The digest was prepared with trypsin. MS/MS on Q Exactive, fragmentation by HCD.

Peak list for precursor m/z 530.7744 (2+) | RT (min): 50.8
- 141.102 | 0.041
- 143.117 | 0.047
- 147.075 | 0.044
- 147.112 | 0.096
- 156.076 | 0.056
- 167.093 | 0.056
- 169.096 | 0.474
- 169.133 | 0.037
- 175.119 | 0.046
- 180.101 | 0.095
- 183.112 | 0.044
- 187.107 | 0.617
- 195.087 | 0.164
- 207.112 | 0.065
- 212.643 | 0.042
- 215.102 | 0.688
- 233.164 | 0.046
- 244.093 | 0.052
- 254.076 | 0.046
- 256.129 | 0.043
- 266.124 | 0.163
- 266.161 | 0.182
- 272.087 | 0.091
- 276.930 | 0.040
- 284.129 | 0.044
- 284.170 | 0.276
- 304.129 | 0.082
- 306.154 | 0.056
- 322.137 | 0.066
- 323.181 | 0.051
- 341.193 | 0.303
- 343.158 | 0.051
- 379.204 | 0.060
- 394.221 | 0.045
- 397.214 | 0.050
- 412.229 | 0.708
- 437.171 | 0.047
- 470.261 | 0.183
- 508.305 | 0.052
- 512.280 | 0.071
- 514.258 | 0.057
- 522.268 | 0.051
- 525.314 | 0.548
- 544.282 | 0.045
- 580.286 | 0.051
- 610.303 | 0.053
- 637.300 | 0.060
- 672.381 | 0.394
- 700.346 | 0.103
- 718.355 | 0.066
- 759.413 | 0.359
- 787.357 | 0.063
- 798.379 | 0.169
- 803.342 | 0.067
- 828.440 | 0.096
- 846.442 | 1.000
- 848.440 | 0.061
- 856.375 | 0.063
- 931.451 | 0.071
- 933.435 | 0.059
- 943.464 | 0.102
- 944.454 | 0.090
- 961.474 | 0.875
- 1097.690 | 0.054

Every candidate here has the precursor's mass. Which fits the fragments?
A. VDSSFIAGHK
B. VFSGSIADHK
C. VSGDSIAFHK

Answer: A

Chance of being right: 99%
Annotated peaks: 147.112 is y1 | 284.170 is y2 | 341.193 is y3 | 412.229 is y4 | 525.314 is y5 | 672.381 is y6 | 759.413 is y7 | 846.442 is y8 | 961.474 is y9 | 215.102 is b2 | 266.161 is y2-H2O | 323.181 is y3-H2O | 394.221 is y4-H2O | 828.440 is y8-H2O | 943.464 is y9-H2O | 187.107 is a2 | 167.093 is int. GH-CO | 195.087 is int. GH | 266.124 is int. AGH | 304.129 is int. SSF-H2O | 322.137 is int. SSF